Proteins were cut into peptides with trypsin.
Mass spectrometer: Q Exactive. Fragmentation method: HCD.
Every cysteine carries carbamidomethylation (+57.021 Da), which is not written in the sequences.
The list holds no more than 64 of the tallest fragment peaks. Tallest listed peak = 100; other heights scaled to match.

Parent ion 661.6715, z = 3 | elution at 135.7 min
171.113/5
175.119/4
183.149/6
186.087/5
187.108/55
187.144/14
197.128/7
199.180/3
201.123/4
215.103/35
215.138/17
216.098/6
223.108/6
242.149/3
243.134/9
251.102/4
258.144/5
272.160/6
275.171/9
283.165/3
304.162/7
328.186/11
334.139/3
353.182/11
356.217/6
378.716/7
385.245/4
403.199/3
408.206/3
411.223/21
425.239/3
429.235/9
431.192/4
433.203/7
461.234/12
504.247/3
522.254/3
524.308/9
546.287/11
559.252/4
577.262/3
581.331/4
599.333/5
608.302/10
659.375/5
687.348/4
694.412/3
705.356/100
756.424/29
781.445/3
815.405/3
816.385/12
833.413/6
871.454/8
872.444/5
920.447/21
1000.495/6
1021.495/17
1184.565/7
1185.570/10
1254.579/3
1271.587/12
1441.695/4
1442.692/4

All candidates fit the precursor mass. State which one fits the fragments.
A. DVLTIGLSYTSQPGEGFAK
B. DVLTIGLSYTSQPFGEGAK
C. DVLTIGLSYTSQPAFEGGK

Option: B; peptide: DVLTIGLSYTSQPFGEGAK. Matched b and y ion counts: 13 for A, 15 for B and 13 for C.

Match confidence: very high, 99%
Matched peaks:
internal IG: 171.113
a2: 187.108
internal LT-CO: 187.144
internal LT-H2O: 197.128
y2-NH3: 201.123
b2: 215.103
internal LT: 215.138
internal SQ: 216.098
internal SY-CO: 223.108
internal SY: 251.102
y3-NH3: 258.144
internal TIG: 272.160
y3: 275.171
b3: 328.186
internal FGE: 334.139
y7²⁺: 353.182
internal LTIG: 385.245
y8-H2O²⁺: 408.206
b4-H2O: 411.223
b4: 429.235
internal PFGE: 431.192
y5: 461.234
b5-H2O: 524.308
internal PFGEGA: 559.252
b6-H2O: 581.331
b6: 599.333
y6: 608.302
y7-H2O: 687.348
b7-H2O: 694.412
y7: 705.356
b8-H2O: 781.445
y8-H2O: 815.405
y8-NH3: 816.385
y8: 833.413
y9: 920.447
y10: 1021.495
y11: 1184.565
y11 iso1: 1185.570
y12: 1271.587
y14: 1441.695
y14 iso1: 1442.692